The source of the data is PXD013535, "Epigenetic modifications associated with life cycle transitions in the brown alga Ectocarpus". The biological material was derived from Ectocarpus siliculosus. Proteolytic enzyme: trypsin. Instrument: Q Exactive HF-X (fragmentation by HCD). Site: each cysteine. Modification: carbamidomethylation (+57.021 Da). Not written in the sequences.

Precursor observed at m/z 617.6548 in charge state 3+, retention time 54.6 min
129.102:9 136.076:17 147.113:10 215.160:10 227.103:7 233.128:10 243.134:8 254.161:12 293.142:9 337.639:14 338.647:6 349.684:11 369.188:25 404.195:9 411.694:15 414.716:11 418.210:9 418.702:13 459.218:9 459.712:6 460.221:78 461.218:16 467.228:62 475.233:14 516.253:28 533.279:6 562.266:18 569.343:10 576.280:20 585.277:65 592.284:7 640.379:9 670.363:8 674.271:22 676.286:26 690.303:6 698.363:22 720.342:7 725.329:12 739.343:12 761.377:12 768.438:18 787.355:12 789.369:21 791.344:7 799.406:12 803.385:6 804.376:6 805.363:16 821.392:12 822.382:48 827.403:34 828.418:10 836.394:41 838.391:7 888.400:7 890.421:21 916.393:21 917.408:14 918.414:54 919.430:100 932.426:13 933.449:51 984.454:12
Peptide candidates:
1) RIADIAQVYTQQASMR (prob. 0.90)
Modifications: none
Chemical formula: C78H131N25O25S
Precursor error: -2.3 ppm
Share of listed intensity explained: 10%
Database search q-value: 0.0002
Neutral mass: 1849.943 Da
Order not fixed by the main ion series: R1-D4, Q12-R16
Fragment ions:
  592.284 y5
  720.342 y6
  821.392 y7
  984.454 y8
  698.363 y12 2+
  569.343 b5
  640.379 b6
  768.438 b7
  803.385 y7-H2O
  804.376 y7-NH3
  136.076 imm Y